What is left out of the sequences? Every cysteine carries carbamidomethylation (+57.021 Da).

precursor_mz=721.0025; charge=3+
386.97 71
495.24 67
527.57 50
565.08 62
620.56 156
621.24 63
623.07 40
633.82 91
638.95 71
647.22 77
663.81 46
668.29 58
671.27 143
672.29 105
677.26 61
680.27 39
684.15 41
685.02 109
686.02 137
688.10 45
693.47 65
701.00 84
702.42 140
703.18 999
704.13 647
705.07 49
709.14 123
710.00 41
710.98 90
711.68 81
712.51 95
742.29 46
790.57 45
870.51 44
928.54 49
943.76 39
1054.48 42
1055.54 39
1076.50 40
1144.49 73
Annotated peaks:
- 671.27: y6
- 742.29: y7
- 870.51: y8
- 790.57: y14++
- 928.54: y16++
- 711.68: b6
- 1076.50: b9
- 693.47: b6-H2O
Likeliest peptide: FGTYLEHDISQQASGDHQK
Probability: 90%
Formula: C93H137N27O33; Monoisotopic mass: 2159.9872 Da; Precursor mass error: -0.7 ppm; Intensity explained: 12%; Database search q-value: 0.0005

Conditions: The protease used was trypsin. Fragmentation was done with CID. Low-resolution MS/MS; allow 0.5 m/z on fragment masses.